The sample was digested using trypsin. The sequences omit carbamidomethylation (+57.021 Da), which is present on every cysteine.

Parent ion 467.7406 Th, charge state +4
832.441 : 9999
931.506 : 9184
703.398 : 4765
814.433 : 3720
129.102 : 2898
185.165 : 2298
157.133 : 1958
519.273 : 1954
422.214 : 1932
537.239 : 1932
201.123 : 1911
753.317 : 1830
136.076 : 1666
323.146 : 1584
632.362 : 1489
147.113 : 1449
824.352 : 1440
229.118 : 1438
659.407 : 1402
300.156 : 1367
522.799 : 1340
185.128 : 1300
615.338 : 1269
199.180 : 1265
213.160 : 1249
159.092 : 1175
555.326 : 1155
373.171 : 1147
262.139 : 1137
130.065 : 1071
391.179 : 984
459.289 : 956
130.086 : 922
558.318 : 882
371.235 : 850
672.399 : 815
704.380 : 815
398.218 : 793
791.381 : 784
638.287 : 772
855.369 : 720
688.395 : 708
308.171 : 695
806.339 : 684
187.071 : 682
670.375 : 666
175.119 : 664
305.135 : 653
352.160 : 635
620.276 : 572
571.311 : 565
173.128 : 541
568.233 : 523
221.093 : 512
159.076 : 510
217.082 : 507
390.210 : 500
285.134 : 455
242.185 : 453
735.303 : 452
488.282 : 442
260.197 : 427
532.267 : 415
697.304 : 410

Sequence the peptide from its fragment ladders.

Taking the precursor at m/z 467.7406 with its charge of 4+, we get a neutral mass of 1866.933 Da.

Here is the y series, read from the C-terminus and starting from water plus a proton (19.018):
y1 147.113: +128.095 = K
y2 262.139: +115.026 = D
y3 391.179: +129.040 = E
y4 519.273: +128.094 = K
y5 632.362: +113.089 = L/I
y6 703.398: +71.036 = A
y7 832.441: +129.043 = E
y8 931.506: +99.065 = V
How far from the last y ion to MH+? 936.43 = unidentified residues

b series, N-terminal end first, starting from the mass of a proton (1.007):
b? 323.146: +322.139 = unidentified residues
b? 422.214: +99.068 = V
b? 537.239: +115.025 = D
b? 638.287: +101.048 = T
b? 753.317: +115.030 = D
b? 824.352: +71.035 = A

Across the two ladders, b 824.352 to the complement of y 931.506: 113.09 = L/I

Partial sequence: [322.139 Da]VDTDALVEALKEDK. L = Leu or Ile.

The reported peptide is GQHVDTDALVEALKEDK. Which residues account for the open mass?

322.139: GQH, 322.139 by calculation
Total: 1866.932 Da calculated, 1866.933 Da from the precursor.

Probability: 0.99
What each peak is:
ion	m/z
y7	832.441
y8	931.506
y6	703.398
y7-H2O	814.433
y1-H2O	129.102
internal LV-CO	185.165
internal AL-CO	157.133
y4	519.273
b4	422.214
b5	537.239
internal VE-CO	201.123
b7	753.317
b3	323.146
y5	632.362
y1	147.113
b8	824.352
internal VE	229.118
internal DAL	300.156
y9²⁺	522.799
internal AL	185.128
y5-NH3	615.338
internal LV	213.160
y3-H2O	373.171
y2	262.139
y3	391.179
y1-NH3	130.086
y10²⁺	558.318
b6	638.287
y5-NH3²⁺	308.171
b8-H2O	806.339
internal DA	187.071
b3-H2O	305.135
internal HVD	352.160
b6-H2O	620.276
internal DA-CO	159.076
internal DT	217.082
internal LK	242.185
b7-H2O	735.303